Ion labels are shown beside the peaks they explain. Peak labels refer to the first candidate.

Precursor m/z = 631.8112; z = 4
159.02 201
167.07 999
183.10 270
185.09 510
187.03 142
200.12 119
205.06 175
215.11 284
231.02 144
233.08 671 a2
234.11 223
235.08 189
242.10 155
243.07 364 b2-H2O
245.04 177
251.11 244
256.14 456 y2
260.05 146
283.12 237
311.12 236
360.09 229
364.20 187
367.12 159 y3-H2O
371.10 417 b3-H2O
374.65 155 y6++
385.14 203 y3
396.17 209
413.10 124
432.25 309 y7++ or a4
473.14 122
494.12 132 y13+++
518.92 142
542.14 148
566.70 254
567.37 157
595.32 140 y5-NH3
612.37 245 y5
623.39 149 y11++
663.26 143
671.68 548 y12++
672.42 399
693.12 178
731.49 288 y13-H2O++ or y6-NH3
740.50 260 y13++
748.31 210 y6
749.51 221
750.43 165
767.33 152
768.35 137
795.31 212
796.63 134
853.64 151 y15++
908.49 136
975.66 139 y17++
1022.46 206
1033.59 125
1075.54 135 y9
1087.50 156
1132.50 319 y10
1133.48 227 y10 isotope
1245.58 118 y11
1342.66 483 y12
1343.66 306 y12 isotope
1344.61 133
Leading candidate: EMQADDELLHPLGPDDK(+8)NIETK(+8) (99%)
Error: +0.9 ppm
From protein: Serine/threonine-protein kinase RIO2 (RIOK2, Q9BVS4)
Protein's organism: Homo sapiens
Stretches of unproven order: E1-D5, D6-E7, P14-D16, N18-I19, T21-K22

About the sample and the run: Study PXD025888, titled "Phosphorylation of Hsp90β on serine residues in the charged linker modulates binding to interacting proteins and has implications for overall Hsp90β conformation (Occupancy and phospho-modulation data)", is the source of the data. This one is from Homo sapiens. Mass spectrometer used: Orbitrap Fusion. Fragment tolerance: 0.5 m/z.